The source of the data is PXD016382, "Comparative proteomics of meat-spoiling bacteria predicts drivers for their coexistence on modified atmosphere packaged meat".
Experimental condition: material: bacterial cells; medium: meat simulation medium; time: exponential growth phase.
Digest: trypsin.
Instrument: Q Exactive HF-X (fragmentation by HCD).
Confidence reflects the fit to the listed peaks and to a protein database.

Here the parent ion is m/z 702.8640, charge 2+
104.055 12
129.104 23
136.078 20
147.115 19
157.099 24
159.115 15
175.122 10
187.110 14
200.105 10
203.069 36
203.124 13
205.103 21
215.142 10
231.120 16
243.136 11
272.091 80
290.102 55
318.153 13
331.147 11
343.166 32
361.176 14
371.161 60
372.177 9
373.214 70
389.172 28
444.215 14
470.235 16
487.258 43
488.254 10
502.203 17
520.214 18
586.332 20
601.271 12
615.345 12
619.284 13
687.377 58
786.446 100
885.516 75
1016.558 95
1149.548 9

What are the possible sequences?
#1 SDSVMVVTVNPEK | 0.99

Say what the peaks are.
147.12 -> y1 +K; 373.21 -> y3 +PE; 487.26 -> y4 +N; 586.33 -> y5 +V; 687.38 -> y6 +T; 786.45 -> y7 +V; 885.52 -> y8 +V; 1016.56 -> y9 +M; 203.07 -> b2 +SD; 290.10 -> b3 +S; 389.17 -> b4 +V; 520.21 -> b5 +M; 619.28 -> b6 +V; 129.10 -> y1-18; 470.24 -> y4-17; 272.09 -> b3-18; 371.16 -> b4-18; 502.20 -> b5-18; 601.27 -> b6-18; 361.18 -> a4; 159.12 -> int. SV-28; 187.11 -> int. SV; 203.12 -> int. VM-28; 231.12 -> int. VM; 318.15 -> int. SVM; 104.06 -> Imm-M

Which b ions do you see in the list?
b2, b3, b4, b5 and b6.

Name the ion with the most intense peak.
m/z 786.446 is y7: the last 7 residues (VTVNPEK), charge 1+.

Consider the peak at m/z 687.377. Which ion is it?
At m/z 687.377: y6, corresponding to the last 6 residues (TVNPEK), charge 1+.